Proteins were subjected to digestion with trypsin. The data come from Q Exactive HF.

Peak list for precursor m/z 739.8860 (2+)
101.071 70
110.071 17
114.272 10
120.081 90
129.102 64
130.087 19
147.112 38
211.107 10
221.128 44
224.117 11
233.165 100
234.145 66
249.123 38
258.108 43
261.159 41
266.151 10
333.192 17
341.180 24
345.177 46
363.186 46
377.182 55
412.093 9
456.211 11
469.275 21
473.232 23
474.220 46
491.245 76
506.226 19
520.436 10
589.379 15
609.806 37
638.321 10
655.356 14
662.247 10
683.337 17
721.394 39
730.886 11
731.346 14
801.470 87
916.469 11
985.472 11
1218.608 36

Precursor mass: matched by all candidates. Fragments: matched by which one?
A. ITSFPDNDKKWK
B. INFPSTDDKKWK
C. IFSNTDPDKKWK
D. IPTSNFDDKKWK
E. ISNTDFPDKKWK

C, that is, IFSNTDPDKKWK. The b and y ions that match come to 4 for A, 4 for B, 8 for C, 4 for D and 5 for E.

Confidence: 99%
Fragment assignments:
m/z 120.081: imm. F
m/z 129.102: y1-H2O
m/z 130.087: y1-NH3
m/z 147.112: y1
m/z 233.165: a2
m/z 261.159: b2
m/z 333.192: y2
m/z 341.180: int PDK
m/z 456.211: int DPDK
m/z 469.275: int PDKK
m/z 589.379: y4
m/z 609.806: y10++
m/z 655.356: int PDKKW
m/z 683.337: y11++
m/z 730.886: p-H2O++
m/z 801.470: y6
m/z 1218.608: y10